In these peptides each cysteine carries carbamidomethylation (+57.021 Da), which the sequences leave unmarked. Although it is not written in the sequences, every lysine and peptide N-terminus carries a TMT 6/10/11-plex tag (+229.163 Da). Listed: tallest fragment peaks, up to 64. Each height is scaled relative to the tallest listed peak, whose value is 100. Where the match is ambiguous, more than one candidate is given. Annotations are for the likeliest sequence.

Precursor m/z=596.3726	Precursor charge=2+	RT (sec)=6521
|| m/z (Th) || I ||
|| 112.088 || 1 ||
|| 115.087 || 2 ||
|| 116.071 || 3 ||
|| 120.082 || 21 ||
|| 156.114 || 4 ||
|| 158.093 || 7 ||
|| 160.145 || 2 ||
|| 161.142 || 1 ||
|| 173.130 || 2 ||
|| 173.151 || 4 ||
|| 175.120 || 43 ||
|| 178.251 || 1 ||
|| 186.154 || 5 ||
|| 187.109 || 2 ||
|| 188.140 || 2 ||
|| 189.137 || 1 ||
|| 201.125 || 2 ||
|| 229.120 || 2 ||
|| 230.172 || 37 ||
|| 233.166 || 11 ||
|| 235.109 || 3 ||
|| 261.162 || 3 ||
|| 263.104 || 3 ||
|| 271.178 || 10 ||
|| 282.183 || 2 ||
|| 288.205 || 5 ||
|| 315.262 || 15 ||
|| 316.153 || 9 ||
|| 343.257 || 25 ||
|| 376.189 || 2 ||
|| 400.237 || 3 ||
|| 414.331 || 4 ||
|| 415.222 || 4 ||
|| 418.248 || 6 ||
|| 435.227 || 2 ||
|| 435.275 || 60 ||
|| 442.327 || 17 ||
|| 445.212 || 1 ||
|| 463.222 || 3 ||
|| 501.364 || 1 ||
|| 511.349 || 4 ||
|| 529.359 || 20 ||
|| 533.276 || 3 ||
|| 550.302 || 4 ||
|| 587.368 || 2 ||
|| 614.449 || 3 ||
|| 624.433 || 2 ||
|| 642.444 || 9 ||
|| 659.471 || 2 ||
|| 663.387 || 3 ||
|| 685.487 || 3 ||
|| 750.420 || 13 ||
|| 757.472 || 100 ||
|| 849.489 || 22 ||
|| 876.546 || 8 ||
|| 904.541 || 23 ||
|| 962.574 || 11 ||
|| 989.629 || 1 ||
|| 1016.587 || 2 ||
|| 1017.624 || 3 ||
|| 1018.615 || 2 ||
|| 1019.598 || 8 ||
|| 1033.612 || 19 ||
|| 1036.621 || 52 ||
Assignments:
* 112.088 = immonium R-NH3
* 120.082 = immonium F
* 158.093 = y1-NH3+
* 173.130 = SL-CO internal
* 175.120 = y1+
* 187.109 = VS internal
* 201.125 = SL internal
* 229.120 = LD internal
* 230.172 = tag ion
* 233.166 = FI-CO internal
* 235.109 = DF-CO internal
* 261.162 = FI internal
* 263.104 = DF internal
* 271.178 = y2-NH3+
* 288.205 = y2+
* 315.262 = a1+
* 316.153 = SLD internal
* 343.257 = b1+
* 376.189 = LDF internal
* 414.331 = a2+
* 415.222 = VSLD internal
* 418.248 = y3-NH3+
* 435.275 = y3+
* 442.327 = b2+
* 463.222 = SLDF internal
* 501.364 = a3+
* 511.349 = b3-H2O+
* 529.359 = b3+
* 533.276 = y4-NH3+
* 550.302 = y4+
* 587.368 = parent-H2O++
* 614.449 = a4+
* 624.433 = b4-H2O+
* 642.444 = b4+
* 663.387 = y5+
* 750.420 = y6+
* 757.472 = b5+
* 849.489 = y7+
* 876.546 = a6+
* 904.541 = b6+
* 989.629 = a7+
* 1017.624 = b7+
Proposed sequence: LVSLDFIR
Est. probability: 99%
Other possibilities: nothing close
Theoretical neutral mass: 1190.7226 Da
Mass error: +6.7 ppm
Share of listed intensity explained: 80%
Bond coverage: 7 of 7
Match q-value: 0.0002
From protein: Sulfite reductase, dissimilatory-type beta subunit (Dhaf_0253, B8G0Q2)
Protein's organism: Desulfitobacterium hafniense
Measured neutral mass: 1190.731 Da
Stretches of unproven order: none

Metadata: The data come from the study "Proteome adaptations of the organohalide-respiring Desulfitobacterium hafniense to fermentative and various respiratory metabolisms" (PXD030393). Source organism: Desulfitobacterium hafniense DCB-2. Desulfitobacterium hafniense strain DCB-2 was grown in six conditions (pyruvate fermentation and five respiratory combinations of electron donors: pyruvate, lactate, H2; and acceptors: fumarate, the organohalide 3-chloro-4-hydroxyphenylacetate) to identify proteins linked to each energy metabolism. Triplicate cultures (18 samples) were split over two TMT10plex sets with a pooled bridge channel, each set fractionated into 12 OFF-Gel fractions. Recorded for this sample: strain: DCB-2; material: cells; extract: OFF-Gel peptide fraction; fraction: 07. The sample was digested using trypsin. Instrument: Orbitrap Fusion Lumos (fragmentation by HCD).